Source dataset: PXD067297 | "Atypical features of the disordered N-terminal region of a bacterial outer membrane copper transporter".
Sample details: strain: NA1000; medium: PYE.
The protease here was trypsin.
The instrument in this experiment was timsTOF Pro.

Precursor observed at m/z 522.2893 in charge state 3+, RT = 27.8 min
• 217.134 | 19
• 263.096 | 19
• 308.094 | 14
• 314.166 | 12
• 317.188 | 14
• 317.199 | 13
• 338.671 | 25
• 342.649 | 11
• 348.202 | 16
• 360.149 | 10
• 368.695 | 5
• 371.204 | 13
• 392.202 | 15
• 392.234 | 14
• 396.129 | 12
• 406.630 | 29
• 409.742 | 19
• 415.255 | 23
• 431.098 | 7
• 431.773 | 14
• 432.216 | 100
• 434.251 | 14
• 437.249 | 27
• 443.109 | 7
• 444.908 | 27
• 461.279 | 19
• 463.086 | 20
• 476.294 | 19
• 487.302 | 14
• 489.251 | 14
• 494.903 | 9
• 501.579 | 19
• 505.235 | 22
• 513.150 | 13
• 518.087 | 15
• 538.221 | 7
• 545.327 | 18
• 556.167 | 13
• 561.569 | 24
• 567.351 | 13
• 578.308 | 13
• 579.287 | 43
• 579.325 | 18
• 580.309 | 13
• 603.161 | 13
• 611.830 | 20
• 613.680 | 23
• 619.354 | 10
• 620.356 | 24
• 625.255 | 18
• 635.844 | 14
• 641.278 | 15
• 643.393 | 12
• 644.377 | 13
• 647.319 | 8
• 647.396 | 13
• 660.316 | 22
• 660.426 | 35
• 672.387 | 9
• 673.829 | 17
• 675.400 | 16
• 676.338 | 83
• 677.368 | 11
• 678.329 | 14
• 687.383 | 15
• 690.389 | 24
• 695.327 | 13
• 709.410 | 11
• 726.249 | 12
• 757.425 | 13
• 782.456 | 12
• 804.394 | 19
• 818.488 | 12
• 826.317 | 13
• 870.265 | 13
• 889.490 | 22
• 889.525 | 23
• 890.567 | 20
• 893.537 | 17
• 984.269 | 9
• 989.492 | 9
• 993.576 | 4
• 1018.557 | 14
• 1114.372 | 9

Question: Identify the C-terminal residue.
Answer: That is arginine (R).

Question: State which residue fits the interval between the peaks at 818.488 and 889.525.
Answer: Peak-to-peak difference 71.037; matches alanine (A), residue mass 71.037.

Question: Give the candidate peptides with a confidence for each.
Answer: AKPHLLTGAPFDAAR
Est. probability: 0.99
Alternatives: nothing close

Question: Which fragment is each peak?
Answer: y3+ at 317.188; y6++ at 338.671; internal-PHL at 348.202; b8++ at 409.742; y4+ at 432.216; b4+ at 434.251; internal-KPHL at 476.294; y5+ at 579.287; internal-PHLLTG at 619.354; b6-NH3+ at 643.393; b6+ at 660.426; y6+ at 676.338; y8+ at 804.394; b8+ at 818.488; b9+ at 889.525

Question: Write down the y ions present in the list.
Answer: y3, y4, y5, y6 and y8.

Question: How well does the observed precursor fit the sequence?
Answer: Using the theoretical m/z of 522.2913, one obtains an error of -3.9 ppm.

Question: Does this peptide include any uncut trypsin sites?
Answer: There are none.

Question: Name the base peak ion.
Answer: Ion y4+ is the peak at m/z 432.216: the last 4 residues (DAAR), charge 1+.